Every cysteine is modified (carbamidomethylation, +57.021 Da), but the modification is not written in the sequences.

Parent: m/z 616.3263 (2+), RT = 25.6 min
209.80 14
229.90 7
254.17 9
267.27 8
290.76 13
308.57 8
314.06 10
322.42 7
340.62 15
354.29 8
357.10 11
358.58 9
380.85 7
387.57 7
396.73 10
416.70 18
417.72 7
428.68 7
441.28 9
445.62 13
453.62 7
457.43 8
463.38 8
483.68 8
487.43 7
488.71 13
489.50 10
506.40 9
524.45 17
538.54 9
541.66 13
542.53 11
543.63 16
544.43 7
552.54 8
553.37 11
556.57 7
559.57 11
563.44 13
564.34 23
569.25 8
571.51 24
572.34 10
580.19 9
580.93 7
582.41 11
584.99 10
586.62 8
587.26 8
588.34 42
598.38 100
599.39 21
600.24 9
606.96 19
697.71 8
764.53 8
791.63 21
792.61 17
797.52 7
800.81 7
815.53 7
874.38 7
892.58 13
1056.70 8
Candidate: AGPGGTDLFQIR
Assignment confidence: near certain
Other contenders: n/a
PTMs: none; Formula: C54H86N16O17; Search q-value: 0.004; Precursor neutral mass: 1230.638 Da
Ion assignments:
209.80 14 unknown
229.90 7 unknown
254.17 9 unknown
267.27 8 unknown
290.76 13 unknown
308.57 8 unknown
314.06 10 unknown
322.42 7 b5-H2O
340.62 15 unknown
354.29 8 unknown
357.10 11 unknown
358.58 9 unknown
380.85 7 unknown
387.57 7 unknown
396.73 10 unknown
416.70 18 unknown
417.72 7 unknown
428.68 7 unknown
441.28 9 b6
445.62 13 unknown
453.62 7 unknown
457.43 8 unknown
463.38 8 unknown
483.68 8 unknown
487.43 7 unknown
488.71 13 unknown
489.50 10 unknown
506.40 9 unknown
524.45 17 unknown
538.54 9 unknown
541.66 13 unknown
542.53 11 unknown
543.63 16 unknown
544.43 7 unknown
552.54 8 y10²⁺
553.37 11 unknown
556.57 7 b7
559.57 11 unknown
563.44 13 y4
564.34 23 unknown
569.25 8 unknown
571.51 24 unknown
572.34 10 unknown
580.19 9 unknown
580.93 7 y11²⁺
582.41 11 unknown
584.99 10 unknown
586.62 8 unknown
587.26 8 unknown
588.34 42 unknown
598.38 100 unknown
599.39 21 unknown
600.24 9 unknown
606.96 19 unknown
697.71 8 unknown
764.53 8 unknown
791.63 21 y6
792.61 17 unknown
797.52 7 unknown
800.81 7 unknown
815.53 7 unknown
874.38 7 unknown
892.58 13 y7
1056.70 8 unknown

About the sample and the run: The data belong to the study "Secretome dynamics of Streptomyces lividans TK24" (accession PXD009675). Sample source (organism): Streptomyces lividans TK24. The sample: strain: TK24; material: culture supernatant (secretome); medium: minimal medium; time: late-log exponential phase; method: in-solution digestion. Digested with trypsin. Fragmentation type: CID. Expect fragment mass errors of up to 0.5 m/z.